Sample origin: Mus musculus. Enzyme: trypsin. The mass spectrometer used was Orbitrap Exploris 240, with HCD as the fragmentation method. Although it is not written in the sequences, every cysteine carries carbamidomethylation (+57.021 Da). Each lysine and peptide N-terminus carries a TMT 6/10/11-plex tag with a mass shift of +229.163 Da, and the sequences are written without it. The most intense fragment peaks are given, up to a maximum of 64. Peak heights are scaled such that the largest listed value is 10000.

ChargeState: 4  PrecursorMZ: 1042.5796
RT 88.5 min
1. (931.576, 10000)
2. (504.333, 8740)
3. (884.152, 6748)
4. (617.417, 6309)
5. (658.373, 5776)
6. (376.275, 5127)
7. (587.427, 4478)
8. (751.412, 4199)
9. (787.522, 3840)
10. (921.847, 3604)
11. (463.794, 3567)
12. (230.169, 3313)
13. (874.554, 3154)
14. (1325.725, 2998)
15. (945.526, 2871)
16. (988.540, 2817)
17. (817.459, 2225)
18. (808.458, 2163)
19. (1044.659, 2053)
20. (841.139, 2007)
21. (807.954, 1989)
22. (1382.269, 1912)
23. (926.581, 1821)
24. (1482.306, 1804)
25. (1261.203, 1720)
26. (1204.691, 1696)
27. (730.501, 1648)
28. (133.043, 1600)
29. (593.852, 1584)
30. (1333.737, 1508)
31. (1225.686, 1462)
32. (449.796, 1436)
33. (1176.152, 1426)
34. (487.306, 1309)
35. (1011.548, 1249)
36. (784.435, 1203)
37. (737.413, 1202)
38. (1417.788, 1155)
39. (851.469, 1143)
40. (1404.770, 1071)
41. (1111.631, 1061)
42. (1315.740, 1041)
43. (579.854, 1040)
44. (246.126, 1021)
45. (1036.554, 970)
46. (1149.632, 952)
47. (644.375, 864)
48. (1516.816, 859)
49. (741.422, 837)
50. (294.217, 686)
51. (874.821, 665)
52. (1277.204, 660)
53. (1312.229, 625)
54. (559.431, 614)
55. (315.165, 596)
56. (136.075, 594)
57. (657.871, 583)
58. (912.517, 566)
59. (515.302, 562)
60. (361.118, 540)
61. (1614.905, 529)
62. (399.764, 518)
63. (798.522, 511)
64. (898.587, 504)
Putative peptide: KPNQPYEWISYKEVAELAECIGSGLIQK [0.99]
Elemental formula: C179[13C]16H308N40[15N]4O53S | Calculated mass: 4166.2897 Da | Matched intensity: 91% | Backbone bonds with an ion: 24 of 27 | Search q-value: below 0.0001 | Protein match: Long-chain-fatty-acid--CoA ligase 1 (Acsl1, P41216) | Location: 114-141 | Organism: Mus musculus | Measured neutral mass: 4166.289 Da
Labelled peaks: 133.043 [immonium C(cam)]; 136.075 [immonium Y]; 230.169 [cleaved tag]; 294.217 [b1++]; 315.165 [IGSG internal]; 361.118 [AEC internal]; 376.275 [y1]; 399.764 [b3++]; 463.794 [b4++]; 487.306 [y2-NH3]; 504.333 [y2]; 559.431 [a1]; 587.427 [b1]; 593.852 [b6++]; 617.417 [y3]; 658.373 [b7++]; 730.501 [y4]; 741.422 [b12+++]; 751.412 [b8++]; 784.435 [b13+++]; 787.522 [y5]; 798.522 [b3]; 807.954 [b9++]; 808.458 [b9++ isotope]; 817.459 [b14+++]; 841.139 [b15+++]; 851.469 [b10++]; 874.554 [y6]; 884.152 [b16+++]; 898.587 [a4]; 921.847 [b17+++]; 926.581 [b4]; 931.576 [y7]; 945.526 [b18+++]; 988.540 [b19+++]; 1044.659 [y8]; 1111.631 [b12++]; 1176.152 [b13++]; 1204.691 [y9]; 1225.686 [b14++]; 1261.203 [b15++]; 1277.204 [y19++]; 1315.740 [b7]; 1325.725 [b16++]; 1333.737 [y10]; 1382.269 [b17++]; 1404.770 [y11]; 1417.788 [b18++]; 1482.306 [b19++]; 1614.905 [b9]